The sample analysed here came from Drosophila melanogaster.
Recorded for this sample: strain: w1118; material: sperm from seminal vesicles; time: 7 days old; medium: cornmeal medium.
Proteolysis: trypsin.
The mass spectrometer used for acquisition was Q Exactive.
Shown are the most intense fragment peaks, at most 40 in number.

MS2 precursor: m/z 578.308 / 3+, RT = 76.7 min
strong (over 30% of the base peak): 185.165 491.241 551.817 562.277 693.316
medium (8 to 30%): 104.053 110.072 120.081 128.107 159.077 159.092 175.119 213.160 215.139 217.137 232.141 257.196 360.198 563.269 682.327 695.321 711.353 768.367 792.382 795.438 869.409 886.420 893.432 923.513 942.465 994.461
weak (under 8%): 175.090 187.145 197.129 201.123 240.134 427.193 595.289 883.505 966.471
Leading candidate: LVVGTLEGATVMAMQGR (confidence 99%)
Modified residues: none
Chemical formula: C73H129N21O23S2
Monoisotopic mass: 1731.9012 Da
Share of listed intensity explained: 60%
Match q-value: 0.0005
Residues whose order the peaks leave open: L1-V2, G4-A9
Fragment ions:
  104.053 imm. M
  159.077 int. GT
  175.119 y1
  185.165 a2
  187.145 int. TL-CO
  197.129 int. TL-H2O
  201.123 int. TV
  213.160 b2
  215.139 int. TL
  232.141 y2
  360.198 y3
  491.241 y4
  562.277 y5
  693.316 y6
  711.353 y14 2+
  792.382 y7
  893.432 y8
  923.513 b10-H2O